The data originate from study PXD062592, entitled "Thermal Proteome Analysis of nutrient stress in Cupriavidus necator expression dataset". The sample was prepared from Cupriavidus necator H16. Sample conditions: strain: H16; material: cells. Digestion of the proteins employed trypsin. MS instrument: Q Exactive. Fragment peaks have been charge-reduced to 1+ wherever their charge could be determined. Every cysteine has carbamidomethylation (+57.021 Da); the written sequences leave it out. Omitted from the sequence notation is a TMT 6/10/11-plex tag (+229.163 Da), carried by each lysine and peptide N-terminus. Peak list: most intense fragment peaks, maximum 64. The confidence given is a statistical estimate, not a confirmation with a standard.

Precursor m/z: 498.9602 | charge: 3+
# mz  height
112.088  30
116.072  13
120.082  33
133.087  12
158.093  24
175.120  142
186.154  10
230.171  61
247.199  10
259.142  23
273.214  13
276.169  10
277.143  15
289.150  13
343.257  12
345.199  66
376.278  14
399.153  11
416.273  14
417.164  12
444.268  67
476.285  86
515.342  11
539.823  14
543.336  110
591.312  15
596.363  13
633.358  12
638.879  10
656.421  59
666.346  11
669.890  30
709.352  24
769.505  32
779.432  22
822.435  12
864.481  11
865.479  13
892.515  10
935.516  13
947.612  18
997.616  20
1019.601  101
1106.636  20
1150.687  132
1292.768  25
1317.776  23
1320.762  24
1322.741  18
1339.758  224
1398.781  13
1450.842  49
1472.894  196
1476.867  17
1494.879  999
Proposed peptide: DVVILLDSITR and a sodium ion in place of a proton (+21.982 Da), position not fixed by the fragments
Probability: 0.90
From protein: Transcription termination factor Rho (rho, A0AAE5ZEC5)
Location: 259-269
Ions assigned: {"112.088": "immonium R-NH3", "158.093": "y1-NH3", "175.120": "y1", "230.171": "intact tag", "259.142": "y2-NH3", "276.169": "y2", "345.199": "b1", "416.273": "a2", "444.268": "b2", "476.285": "y4", "515.342": "a3", "543.336": "b3", "656.421": "b4", "709.352": "y6-NH3", "769.505": "b5", "822.435": "y7-NH3", "935.516": "y8-NH3", "1019.601": "b7", "1106.636": "b8", "1150.687": "y10", "1292.768": "a10", "1320.762": "b10", "1494.879": "p"}